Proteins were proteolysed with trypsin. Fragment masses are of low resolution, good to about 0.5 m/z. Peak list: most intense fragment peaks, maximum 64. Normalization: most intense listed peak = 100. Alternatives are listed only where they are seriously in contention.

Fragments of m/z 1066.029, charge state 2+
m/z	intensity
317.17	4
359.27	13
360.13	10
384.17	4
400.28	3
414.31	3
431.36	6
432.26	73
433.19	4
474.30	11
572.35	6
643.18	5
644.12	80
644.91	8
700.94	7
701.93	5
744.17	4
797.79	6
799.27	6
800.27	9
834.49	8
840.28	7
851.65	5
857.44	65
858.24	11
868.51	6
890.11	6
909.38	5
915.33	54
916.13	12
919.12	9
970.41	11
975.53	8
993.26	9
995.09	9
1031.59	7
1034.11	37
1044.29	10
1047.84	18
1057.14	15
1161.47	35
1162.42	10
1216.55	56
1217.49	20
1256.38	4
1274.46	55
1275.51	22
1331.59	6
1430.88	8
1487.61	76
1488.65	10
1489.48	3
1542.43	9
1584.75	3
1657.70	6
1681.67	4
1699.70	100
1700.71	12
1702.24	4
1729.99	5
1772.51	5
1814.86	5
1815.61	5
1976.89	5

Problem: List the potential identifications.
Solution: (tmt)-SDPDGVDFVIPGNDDAIR - near certain

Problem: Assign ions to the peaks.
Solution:
| m/z | ion |
|---|---|
| 317.17 | b1 |
| 359.27 | y3 |
| 432.26 | b2 |
| 433.19 | b2 iso1 |
| 474.30 | y4 |
| 644.12 | b4 |
| 800.27 | b6 |
| 840.28 | y8-17 |
| 857.44 | y8 |
| 915.33 | b7 |
| 916.13 | b7 iso1 |
| 970.41 | y9 |
| 1044.29 | b8-18 |
| 1057.14 | precursor-18^2 |
| 1161.47 | b9 |
| 1162.42 | b9 iso1 |
| 1216.55 | y11 |
| 1217.49 | y11 iso1 |
| 1274.46 | b10 |
| 1275.51 | b10 iso1 |
| 1331.59 | y12 |
| 1487.61 | y14 |
| 1488.65 | y14 iso1 |
| 1584.75 | y15-18 |
| 1657.70 | b14 |
| 1681.67 | y16-18 |
| 1699.70 | y16 |
| 1700.71 | y16 iso1 |
| 1814.86 | y17 |

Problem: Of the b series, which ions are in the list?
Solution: b1, b2, b4, b6, b7, b9, b10 and b14.

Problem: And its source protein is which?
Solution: Small ribosomal subunit protein uS2 (rpsB, P0A7V2), residues 191 to 208.